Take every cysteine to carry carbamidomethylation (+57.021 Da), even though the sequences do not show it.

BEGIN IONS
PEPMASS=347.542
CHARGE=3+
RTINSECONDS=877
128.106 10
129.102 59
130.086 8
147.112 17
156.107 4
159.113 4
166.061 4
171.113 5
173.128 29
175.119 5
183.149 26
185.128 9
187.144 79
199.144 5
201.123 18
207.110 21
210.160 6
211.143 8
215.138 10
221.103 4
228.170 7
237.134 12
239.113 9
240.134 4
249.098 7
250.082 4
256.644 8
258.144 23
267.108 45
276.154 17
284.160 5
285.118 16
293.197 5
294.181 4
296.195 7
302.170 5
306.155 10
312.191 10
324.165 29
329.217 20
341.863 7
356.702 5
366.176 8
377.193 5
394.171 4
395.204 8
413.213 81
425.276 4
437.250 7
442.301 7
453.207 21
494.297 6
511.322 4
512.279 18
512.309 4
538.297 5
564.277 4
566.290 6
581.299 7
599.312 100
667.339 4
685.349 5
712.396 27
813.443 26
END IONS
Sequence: KVTISVHEK
Match confidence: firm, 99%
Alternatives: none
PTMs: none | Molecular formula: C46H81N13O14 | Organism: Homo sapiens | Measured neutral mass: 1039.604 Da | Order not fixed by the main ion series: K1-V2
Annotation: 147.112: y1 | 276.154: y2 | 413.213: y3 | 207.110: y3^2 | 512.279: y4 | 256.644: y4^2 | 599.312: y5 | 712.396: y6 | 356.702: y6^2 | 813.443: y7 | 228.170: b2 | 329.217: b3 | 442.301: b4 | 129.102: y1-H2O | 130.086: y1-NH3 | 258.144: y2-H2O | 395.204: y3-H2O | 581.299: y5-H2O | 210.160: b2-H2O | 211.143: b2-NH3 | 312.191: b3-NH3 | 156.107: b3-H2O^2 | 425.276: b4-NH3 | 511.322: b5-H2O | 512.309: b5-NH3 | 341.863: p-NH3^3 | 173.128: internal VT-CO | 187.144: internal TI-CO | 201.123: internal VT | 215.138: internal TI | 237.134: internal VH | 239.113: internal HE-CO | 249.098: internal HE-H2O | 267.108: internal HE | 284.160: internal TIS-H2O | 302.170: internal TIS | 306.155: internal SVH-H2O | 324.165: internal SVH | 366.176: internal VHE | 437.250: internal ISVH | 453.207: internal SVHE

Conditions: organism=Homo sapiens. The sample: clinical group: histologically normal; time: fetal; material: testis; extract: basic reversed-phase peptide fractionation; method: basic reversed-phase fractionation, LTQ Orbitrap Elite; fraction: 25. The peptides result from digestion with trypsin. MS2 fragmentation method: HCD.